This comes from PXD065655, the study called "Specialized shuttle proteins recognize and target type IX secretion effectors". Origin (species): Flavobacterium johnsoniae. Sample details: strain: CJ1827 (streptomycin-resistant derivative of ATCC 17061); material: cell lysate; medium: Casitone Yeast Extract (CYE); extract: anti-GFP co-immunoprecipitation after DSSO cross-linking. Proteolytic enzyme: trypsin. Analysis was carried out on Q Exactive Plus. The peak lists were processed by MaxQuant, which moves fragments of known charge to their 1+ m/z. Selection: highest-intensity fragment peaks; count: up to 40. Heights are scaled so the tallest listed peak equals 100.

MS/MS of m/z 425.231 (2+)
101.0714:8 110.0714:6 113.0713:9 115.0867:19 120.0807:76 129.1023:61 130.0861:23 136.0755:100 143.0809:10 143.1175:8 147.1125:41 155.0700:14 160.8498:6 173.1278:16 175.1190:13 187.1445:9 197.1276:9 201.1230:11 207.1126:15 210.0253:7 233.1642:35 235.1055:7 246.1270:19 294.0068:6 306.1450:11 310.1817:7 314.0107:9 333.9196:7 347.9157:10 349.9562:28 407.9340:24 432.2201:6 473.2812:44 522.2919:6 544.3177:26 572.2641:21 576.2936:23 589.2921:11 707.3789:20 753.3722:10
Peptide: AAYAGLQR
Confidence: very likely, 95%
Modified residues: none
Chemical formula: C37H60N12O11
Calculated mass: 848.4505 Da
Bonds covered: 4 of 7
Taxon: Flavobacterium johnsoniae
Measured neutral mass: 848.447 Da
Stretches of unproven order: G5-Q7
Annotated peaks: Imm-Y = 136.0755; y4 = 473.2812; y5 = 544.3177; y6 = 707.3789; a2 = 115.0867; y1 = 175.1190; b3 = 306.1450; b2 = 143.0809; Imm-Q = 101.0714